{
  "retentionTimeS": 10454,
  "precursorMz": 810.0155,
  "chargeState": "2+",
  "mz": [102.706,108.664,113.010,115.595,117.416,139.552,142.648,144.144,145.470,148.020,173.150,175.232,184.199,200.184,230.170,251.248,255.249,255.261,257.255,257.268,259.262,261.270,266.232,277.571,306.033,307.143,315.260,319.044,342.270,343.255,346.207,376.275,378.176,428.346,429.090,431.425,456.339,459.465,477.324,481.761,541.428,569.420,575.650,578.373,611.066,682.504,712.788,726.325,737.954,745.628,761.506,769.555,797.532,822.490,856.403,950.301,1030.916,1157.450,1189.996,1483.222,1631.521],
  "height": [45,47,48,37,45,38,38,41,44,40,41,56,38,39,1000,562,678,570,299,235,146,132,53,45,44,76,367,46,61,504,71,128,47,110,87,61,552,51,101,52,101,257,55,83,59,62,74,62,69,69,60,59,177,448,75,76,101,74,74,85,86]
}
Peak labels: 376.275 (y1 +K[TMT6plex]), 477.324 (y2 +T), 578.373 (y3 +T), 822.490 (y5 +PF), 343.255 (b1 +[TMT6plex]-I), 456.339 (b2 +L), 569.420 (b3 +I), 682.504 (b4 +L), 797.532 (b5 +D), 315.260 (a1), 428.346 (a2), 541.428 (a3), 230.170 (tag ion)
First choice: [TMT6plex]-ILILDPFTTK[TMT6plex] (almost certain, 99%)
Chemical formula: C72[13C]8H133N13[15N]2O19
Precursor error: +3.3 ppm
Share of listed intensity explained: 44%
Bond coverage: 8 of 9
Protein match: Syntaxin binding protein 3 (A0A3Q2E4Y2)
Order not fixed by the main ion series: P6-F7

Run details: Material from Cyprinodon variegatus was analysed. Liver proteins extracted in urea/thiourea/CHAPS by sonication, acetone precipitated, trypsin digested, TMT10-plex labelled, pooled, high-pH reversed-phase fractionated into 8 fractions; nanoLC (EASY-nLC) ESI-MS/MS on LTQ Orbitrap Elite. Sample conditions: run type: fraction series; material: liver; sex: male; TMT mix: 5 ethinyl estradiol 100 ng/L pools and 5 solvent control (DMSO) pools; time: 7 days exposure. Protease used: trypsin. The instrument in this experiment was LTQ Orbitrap Elite.